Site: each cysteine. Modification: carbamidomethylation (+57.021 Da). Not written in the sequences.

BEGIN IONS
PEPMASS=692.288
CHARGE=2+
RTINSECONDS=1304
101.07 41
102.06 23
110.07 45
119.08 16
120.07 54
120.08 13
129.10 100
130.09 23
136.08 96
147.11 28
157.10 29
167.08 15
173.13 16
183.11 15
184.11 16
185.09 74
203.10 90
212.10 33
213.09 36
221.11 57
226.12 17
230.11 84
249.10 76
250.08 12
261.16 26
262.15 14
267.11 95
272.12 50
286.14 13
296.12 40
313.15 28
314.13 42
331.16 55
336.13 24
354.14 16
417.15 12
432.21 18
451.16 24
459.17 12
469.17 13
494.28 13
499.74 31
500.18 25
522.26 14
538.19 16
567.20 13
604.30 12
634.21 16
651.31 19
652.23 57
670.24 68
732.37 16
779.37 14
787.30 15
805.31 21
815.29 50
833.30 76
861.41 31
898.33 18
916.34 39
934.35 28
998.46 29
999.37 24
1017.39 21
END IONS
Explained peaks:
- y1 +T, 120.07
- y2 +T, 221.11
- b2 +EH, 267.11
- b3 +S, 354.14
- b4 +D, 469.17
- b6 +SN, 670.24
- b7 +Y, 833.30
- b7++, 417.15
- b8 +T, 934.35
- y2-H2O, 203.10
- y3-H2O, 331.16
- y4-H2O, 432.21
- b2-H2O, 249.10
- b3-H2O, 336.13
- b4-H2O, 451.16
- b5-H2O, 538.19
- b6-H2O, 652.23
- b7-H2O, 815.29
- b8-H2O, 916.34
- b8-NH3++, 459.17
- b9-H2O, 1017.39
- a1, 102.06
- a7, 805.31
- TQ-H2O internal, 212.10
- TQ internal, 230.11
- immonium Q, 101.07
- immonium H, 110.07
- immonium Y, 136.08
Assignment: EHSDSNYTTQTT [confident]
Modifications: none; Chemical formula: C55H82N16O26; Calculated mass: 1382.5586 Da; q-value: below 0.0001; Observed mass: 1382.561 Da; Order not fixed by the main ion series: E1-H2, S5-N6, T9-Q10
Probably co-isolated: GVDLHEQSQQNK, 2+, precursor 691.84. Ions: y1 147.11, b2 157.10, y2 261.16, b3 272.12, b5 522.26, y5 604.30, b6 651.31, y6 732.37, y7 861.41, y8 998.46

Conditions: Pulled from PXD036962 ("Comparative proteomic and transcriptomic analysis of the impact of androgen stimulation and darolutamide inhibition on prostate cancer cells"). The biological source of the sample is Homo sapiens. Digest: trypsin. Fragmentation was carried out by HCD, with Q Exactive Plus as the instrument.